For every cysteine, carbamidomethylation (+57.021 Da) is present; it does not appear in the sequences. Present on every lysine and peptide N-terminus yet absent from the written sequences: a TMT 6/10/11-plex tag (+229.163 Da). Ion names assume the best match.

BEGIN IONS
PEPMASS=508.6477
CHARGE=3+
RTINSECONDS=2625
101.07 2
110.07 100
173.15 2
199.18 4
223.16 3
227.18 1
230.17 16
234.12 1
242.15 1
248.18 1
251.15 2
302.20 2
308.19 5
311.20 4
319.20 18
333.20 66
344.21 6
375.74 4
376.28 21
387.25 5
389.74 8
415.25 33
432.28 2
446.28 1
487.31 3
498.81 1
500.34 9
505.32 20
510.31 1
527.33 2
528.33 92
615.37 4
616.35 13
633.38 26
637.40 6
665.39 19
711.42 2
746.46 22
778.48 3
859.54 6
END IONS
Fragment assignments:
mz,ion
376.28,y1
505.32,y2
633.38,y3
746.46,y4
859.54,y5
498.81,y6++
344.21,b1
415.25,b2
528.33,b3
665.39,b4
333.20,b4++
778.48,b5
389.74,b5++
446.28,b6++
510.31,b7++
487.31,y2-H2O
615.37,y3-H2O
616.35,y3-NH3
308.19,y3-H2O++
387.25,a2
500.34,a3
637.40,a4
199.18,internal LL-CO
223.16,internal LH-CO
227.18,internal LL
242.15,internal LQ
251.15,internal LH
101.07,imm(Q)
110.07,imm(H)
230.17,intact tag
Match: NALHLLQEK (99%)
PTMs: only the fixed ones
Chemical formula: C63[13C]8H120N16[15N]2O18
Calculated mass: 1522.9237 Da
Error: -1.6 ppm
Cleavages seen: 8 of 8
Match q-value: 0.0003
Source protein: CST complex subunit STN1 (Stn1, Q6AYD2)
Location: 278-286
Neutral mass: 1522.921 Da

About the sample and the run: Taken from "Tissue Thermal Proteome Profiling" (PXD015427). Source species: Rattus norvegicus. Peptides were generated by digestion with trypsin. Acquired on Q Exactive with HCD.